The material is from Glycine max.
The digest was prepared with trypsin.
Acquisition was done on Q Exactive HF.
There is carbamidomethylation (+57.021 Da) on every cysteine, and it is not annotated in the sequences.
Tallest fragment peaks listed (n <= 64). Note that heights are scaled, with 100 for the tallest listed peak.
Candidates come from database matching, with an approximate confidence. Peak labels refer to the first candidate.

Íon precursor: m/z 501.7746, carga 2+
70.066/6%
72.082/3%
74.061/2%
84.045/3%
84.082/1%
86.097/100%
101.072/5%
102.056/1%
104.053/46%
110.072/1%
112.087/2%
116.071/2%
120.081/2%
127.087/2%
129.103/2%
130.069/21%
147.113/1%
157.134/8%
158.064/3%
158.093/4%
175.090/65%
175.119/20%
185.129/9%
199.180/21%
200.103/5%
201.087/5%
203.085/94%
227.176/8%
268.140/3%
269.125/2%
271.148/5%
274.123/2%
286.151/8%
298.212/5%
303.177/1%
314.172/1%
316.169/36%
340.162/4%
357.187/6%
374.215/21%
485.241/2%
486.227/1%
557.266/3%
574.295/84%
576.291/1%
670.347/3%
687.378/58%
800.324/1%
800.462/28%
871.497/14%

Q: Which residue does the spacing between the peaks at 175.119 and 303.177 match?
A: Delta = 128.058; match: glutamine (Q) (residue mass 128.059).

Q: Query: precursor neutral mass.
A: Computed: 1001.535 Da. Method: (m/z − 1.00728) × 2.

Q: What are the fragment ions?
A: imm(E-H2O) at 84.045, imm(L/I) at 86.097, imm(Q) at 101.072, imm(E) at 102.056, imm(M) at 104.053, imm(R-NH3) at 112.087, internal AL-CO at 157.134, y1-NH3 at 158.093, a2 at 175.090, y1 at 175.119, internal AL at 185.129, internal LL-CO at 199.180, internal AQ at 200.103, internal AE at 201.087, b2 at 203.085, internal LL at 227.176, y2-NH3 at 286.151, internal ALL at 298.212, y2 at 303.177, internal LAE at 314.172, b3 at 316.169, y3-NH3 at 357.187, y3 at 374.215, y4-H2O at 485.241, y4-NH3 at 486.227, y5-NH3 at 557.266, y5 at 574.295, y6-NH3 at 670.347, y6 at 687.378, y7 at 800.462, y8 at 871.497

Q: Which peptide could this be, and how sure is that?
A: MALLAEAQR
Conf.: 0.99
Lower-ranked matches: none

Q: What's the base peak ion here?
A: m/z 86.097 = imm(L/I); the immonium ion of leucine or isoleucine.

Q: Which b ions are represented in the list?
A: b2 and b3.